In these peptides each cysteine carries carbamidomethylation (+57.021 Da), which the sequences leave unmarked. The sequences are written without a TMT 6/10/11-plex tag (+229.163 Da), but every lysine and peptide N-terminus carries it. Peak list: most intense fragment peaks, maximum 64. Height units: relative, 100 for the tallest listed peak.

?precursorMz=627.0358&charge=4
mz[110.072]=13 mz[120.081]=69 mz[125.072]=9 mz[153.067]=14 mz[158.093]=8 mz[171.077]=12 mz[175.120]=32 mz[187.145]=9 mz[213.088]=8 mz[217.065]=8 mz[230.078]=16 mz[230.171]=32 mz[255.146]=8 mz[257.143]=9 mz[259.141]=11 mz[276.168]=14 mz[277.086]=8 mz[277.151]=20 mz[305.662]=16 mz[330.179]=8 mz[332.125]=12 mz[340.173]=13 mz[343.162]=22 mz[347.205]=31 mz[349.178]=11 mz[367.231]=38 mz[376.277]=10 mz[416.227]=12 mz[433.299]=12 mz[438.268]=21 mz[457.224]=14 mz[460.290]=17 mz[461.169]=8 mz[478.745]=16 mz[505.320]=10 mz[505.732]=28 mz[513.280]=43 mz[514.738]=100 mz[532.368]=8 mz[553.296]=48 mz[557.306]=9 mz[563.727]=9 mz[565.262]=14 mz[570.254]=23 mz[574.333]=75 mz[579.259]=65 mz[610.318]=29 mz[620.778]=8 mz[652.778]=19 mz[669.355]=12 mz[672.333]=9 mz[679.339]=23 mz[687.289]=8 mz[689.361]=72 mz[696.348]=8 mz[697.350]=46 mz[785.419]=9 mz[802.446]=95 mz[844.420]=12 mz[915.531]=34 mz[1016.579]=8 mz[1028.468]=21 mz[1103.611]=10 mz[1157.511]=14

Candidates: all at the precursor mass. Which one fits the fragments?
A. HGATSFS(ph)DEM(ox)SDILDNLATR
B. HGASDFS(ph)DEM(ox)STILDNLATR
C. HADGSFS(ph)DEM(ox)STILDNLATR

It is C, HADGSFS(ph)DEM(ox)STILDNLATR. Count of matched b and y ions: 10 for A, 15 for B and 20 for C.

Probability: 0.95
Labelled peaks: 110.07 is H immonium, 120.08 is F immonium, 158.09 is y1-NH3, 175.12 is y1, 230.08 is internal DN, 230.17 is whole tag, 259.14 is y2-NH3, 276.17 is y2, 277.09 is internal EM(ox), 277.15 is b3++, 305.66 is b4++, 330.18 is y3-NH3, 340.17 is b5-H2O++, 343.16 is internal LDN, 347.21 is y3, 349.18 is b5++, 367.23 is b1, 438.27 is b2, 457.22 is b7-H3PO4++, 460.29 is y4, 514.74 is b8-H3PO4++, 553.30 is b3, 557.31 is y5-NH3, 563.73 is b8++, 574.33 is y5, 579.26 is b9-H3PO4++, 610.32 is b4, 652.78 is b10-H3PO4++, 669.36 is a5, 672.33 is y6-NH3, 679.34 is b5-H2O, 689.36 is y6, 697.35 is b5, 785.42 is y7-NH3, 802.45 is y7, 844.42 is b6, 915.53 is y8, 1016.58 is y9, 1028.47 is b8-H3PO4, 1103.61 is y10, 1157.51 is b9-H3PO4